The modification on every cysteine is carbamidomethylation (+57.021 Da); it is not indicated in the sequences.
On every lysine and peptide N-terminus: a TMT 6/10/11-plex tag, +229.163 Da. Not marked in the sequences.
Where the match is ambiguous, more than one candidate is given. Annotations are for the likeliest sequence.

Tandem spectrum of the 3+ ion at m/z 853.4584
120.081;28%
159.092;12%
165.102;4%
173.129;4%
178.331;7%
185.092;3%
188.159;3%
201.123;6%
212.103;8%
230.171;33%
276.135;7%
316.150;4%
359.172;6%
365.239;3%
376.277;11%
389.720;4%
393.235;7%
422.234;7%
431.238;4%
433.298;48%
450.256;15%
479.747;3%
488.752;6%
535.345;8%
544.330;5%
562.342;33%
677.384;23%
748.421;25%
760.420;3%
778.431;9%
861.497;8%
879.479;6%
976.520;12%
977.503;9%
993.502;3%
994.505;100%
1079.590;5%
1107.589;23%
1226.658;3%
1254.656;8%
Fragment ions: 120.081 = immonium F, 159.092 = immonium W, 173.129 = internal TV-CO, 201.123 = internal TV, 230.171 = cleaved tag, 276.135 = internal FQ, 316.150 = internal TVD, 365.239 = a1, 376.277 = y1, 393.235 = b1, 433.298 = y2, 450.256 = b2, 535.345 = a3, 544.330 = y3-H2O, 562.342 = y3, 677.384 = b4, 748.421 = y4, 760.420 = b5-H2O, 778.431 = b5, 861.497 = y5, 879.479 = b6, 994.505 = b7, 1079.590 = a8, 1107.589 = b8, 1226.658 = a9, 1254.656 = b9
Top candidate: YGINTTDIFQTVDLWEGK
Chance of being right: 99%
Close rivals: none
Mods: only the fixed ones; Chemical formula: C112[13C]8H182N24[15N]2O35; Calculated mass: 2557.3470 Da; Matched intensity: 85%; Cleavages seen: 13 of 17; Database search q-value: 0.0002; Protein match: Transgelin-2 (TAGLN2, P37802); Location: 103-120

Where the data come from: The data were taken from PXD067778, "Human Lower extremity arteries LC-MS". The material is from Homo sapiens. Sample details: material: lower extremity artery. Protease: trypsin. Peptides were fragmented with HCD and the spectra were recorded on TripleTOF 5600.